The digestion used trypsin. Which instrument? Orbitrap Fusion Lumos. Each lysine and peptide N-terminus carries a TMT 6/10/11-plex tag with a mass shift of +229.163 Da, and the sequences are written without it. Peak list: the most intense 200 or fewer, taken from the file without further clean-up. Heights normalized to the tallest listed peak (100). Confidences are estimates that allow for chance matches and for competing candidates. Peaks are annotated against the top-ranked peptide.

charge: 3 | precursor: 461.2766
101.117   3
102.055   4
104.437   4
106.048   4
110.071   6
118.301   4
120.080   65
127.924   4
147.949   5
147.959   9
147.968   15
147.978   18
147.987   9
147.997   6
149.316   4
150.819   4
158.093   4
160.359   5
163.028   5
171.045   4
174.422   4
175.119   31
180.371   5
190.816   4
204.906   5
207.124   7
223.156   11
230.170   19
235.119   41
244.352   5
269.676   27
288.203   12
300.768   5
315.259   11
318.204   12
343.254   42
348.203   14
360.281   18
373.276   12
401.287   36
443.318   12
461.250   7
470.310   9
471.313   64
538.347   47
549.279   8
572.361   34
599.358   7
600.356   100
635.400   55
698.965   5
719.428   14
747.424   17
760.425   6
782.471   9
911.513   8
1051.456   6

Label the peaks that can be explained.
175.119 y1 +R; 288.203 y2 +L; 401.287 y3 +I; 538.347 y4 +H; 269.676 y4(2+); 635.400 y5 +P; 318.204 y5(2+); 782.471 y6 +F; 911.513 y7 +E; 343.254 b1 +L; 471.313 b2 +Q; 600.356 b3 +E; 747.424 b4 +F; 158.093 y1-NH3; 315.259 a1; 443.318 a2; 572.361 a3; 719.428 a4; 207.124 int PH-CO; 235.119 int PH; 348.203 int PHI; 102.055 immonium E; 110.071 immonium H; 120.080 immonium F; 230.170 tag ion

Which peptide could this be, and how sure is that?
LQEFPHILR
P(correct): 0.99

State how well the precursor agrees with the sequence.
Calculated m/z 461.2766 implies an error of -0.1 ppm.

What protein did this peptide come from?
Aminopeptidase (ERAP1, A0A8I3MLY2), residues 830 to 838 (other genes whose proteins hold it: 1).